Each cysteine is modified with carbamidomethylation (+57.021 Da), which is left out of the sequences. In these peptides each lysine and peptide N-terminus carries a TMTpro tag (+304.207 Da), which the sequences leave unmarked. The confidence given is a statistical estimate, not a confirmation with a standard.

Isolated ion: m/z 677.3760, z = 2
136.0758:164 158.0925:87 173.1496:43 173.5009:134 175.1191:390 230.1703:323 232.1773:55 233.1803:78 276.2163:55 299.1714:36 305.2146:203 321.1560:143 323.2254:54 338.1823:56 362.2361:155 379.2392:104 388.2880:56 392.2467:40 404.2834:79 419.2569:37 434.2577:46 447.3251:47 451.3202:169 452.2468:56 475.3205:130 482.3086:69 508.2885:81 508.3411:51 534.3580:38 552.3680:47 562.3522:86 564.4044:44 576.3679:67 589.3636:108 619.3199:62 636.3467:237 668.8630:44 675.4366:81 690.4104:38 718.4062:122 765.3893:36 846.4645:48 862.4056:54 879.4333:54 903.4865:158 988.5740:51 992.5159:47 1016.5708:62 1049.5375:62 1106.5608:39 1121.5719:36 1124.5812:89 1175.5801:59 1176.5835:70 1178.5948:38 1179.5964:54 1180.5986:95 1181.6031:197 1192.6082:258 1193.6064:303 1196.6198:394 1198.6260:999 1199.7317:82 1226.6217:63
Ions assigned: 136.0758 is immonium Y; 158.0925 is y1-17; 175.1191 is y1; 299.1714 is QGL internal; 305.2146 is tag ion; 321.1560 is y2-17; 338.1823 is y2; 362.2361 is b1; 447.3251 is a2; 475.3205 is b2; 508.2885 is y4; 589.3636 is b3; 619.3199 is y5-17; 636.3467 is y5; 668.8630 is precursor-17^2+; 690.4104 is a4; 718.4062 is b4; 765.3893 is y6; 846.4645 is b5; 862.4056 is y7-17; 879.4333 is y7; 903.4865 is b6; 988.5740 is a7; 992.5159 is y8; 1016.5708 is b7
Top hit: GINEQGLYR (99%)
Precursor error: +0.1 ppm; Explained intensity: 36%; Neutral mass: 1352.737 Da; Residues whose order the peaks leave open: none

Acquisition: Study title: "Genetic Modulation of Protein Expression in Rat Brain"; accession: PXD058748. This sample is of Rattus norvegicus origin. Sample details: material: whole brain. Digest: trypsin. The instrument was Orbitrap Fusion, and the fragmentation method was HCD.